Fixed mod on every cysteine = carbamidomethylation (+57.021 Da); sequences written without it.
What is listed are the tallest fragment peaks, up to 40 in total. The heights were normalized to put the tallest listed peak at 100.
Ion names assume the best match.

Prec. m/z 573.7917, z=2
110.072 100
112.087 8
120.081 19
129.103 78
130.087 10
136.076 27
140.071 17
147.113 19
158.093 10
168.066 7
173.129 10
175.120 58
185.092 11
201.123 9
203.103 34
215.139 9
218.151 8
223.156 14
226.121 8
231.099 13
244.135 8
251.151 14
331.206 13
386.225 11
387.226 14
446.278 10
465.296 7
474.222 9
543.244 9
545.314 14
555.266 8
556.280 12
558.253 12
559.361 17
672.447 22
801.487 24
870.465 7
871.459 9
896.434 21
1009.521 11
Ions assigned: 175.120 [y1], 896.434 [y7], 1009.521 [y8], 251.151 [b2], 158.093 [y1-NH3], 223.156 [a2], 110.072 [immonium H], 112.087 [immonium R-NH3], 120.081 [immonium F]
Peptide: HLEMDAFKR
Reliability: fairly confident, 90%
Mods: none
Calculated mass: 1145.5652 Da
Bonds covered: 3 of 8
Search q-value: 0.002
Protein: Protein FAM83H (FAM83H, Q6ZRV2)
Location: 401-409
Measured neutral mass: 1145.569 Da
Residues the ladder does not order: E3-K8

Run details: Taxon: Homo sapiens. Sample conditions: material: integrin adhesion complexes from keratinocytes; time: 72 h culture; extract: DTBP-crosslinked integrin adhesion complex isolation, in-gel trypsin digestion. The digest was prepared with trypsin. Instrument | Q Exactive HF.